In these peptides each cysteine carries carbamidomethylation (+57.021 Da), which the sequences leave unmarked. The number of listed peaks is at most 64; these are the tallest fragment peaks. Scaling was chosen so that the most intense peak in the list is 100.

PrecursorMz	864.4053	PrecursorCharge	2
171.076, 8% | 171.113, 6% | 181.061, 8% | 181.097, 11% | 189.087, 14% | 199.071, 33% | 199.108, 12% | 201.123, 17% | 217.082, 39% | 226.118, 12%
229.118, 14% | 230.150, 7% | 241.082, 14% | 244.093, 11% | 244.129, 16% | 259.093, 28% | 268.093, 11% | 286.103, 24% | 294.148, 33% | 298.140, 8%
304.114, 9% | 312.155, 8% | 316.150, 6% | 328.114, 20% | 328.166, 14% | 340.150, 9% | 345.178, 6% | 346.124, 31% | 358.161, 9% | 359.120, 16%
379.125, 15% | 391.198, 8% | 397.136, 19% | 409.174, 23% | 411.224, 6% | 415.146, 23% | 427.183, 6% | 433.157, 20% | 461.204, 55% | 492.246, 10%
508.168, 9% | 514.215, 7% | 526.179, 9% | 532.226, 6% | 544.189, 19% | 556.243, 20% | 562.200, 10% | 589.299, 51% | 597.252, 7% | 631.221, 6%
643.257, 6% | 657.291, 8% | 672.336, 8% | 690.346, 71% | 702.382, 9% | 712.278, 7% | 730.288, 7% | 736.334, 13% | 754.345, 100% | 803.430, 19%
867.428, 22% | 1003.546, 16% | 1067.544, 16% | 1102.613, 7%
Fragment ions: 294.148 = y2, 409.174 = y3, 556.243 = y4, 657.291 = y5, 754.345 = y6, 867.428 = y7, 1067.544 = y9, 217.082 = b2, 304.114 = b3, 433.157 = b4, 562.200 = b5, 230.150 = y2-64, 345.178 = y3-64, 492.246 = y4-64, 690.346 = y6-64, 736.334 = y6-18, 803.430 = y7-64, 1003.546 = y9-64, 1102.613 = y10-64, 199.071 = b2-18, 286.103 = b3-18, 415.146 = b4-18, 544.189 = b5-18, 643.257 = b6-18, 730.288 = b7-18, 189.087 = a2, 171.113 = PT-28 internal, 181.097 = PT-18 internal, 199.108 = PT internal, 201.123 = SI internal, 229.118 = EV internal, 241.082 = EE-18 internal, 244.129 = DK internal, 259.093 = EE internal, 298.140 = EVS-18 internal, 316.150 = EVS internal, 328.114 = SEE-18 internal, 340.150 = EEV-18 internal, 346.124 = SEE internal, 358.161 = EEV internal, 391.198 = FDK internal, 461.204 = PTFD internal, 589.299 = PTFDK internal
Peptide: ESSEEVSIIPTFDKM[+15.9949] (99%)
Monoisotopic mass: 1726.7971 Da
Precursor error: -0.6 ppm
Bonds covered: 11 of 14
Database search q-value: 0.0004
Protein's organism: Caenorhabditis elegans
Neutral mass: 1726.796 Da

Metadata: Material from Caenorhabditis elegans was analysed. Sample conditions: strain: syp-4::ha(ie29); gfp::cosa-1(meIs8); genotype: HA-tagged SYP-4, GFP-tagged COSA-1; material: meiotic nuclei from germline; time: young adult (48 hours after L1); medium: peptone-enriched nematode growth medium with E. coli OP50; treatment: bait: anti-HA antibody (SYP-4::HA); extract: anti-HA immunoprecipitation, in-gel digestion. The protease here was chymotrypsin.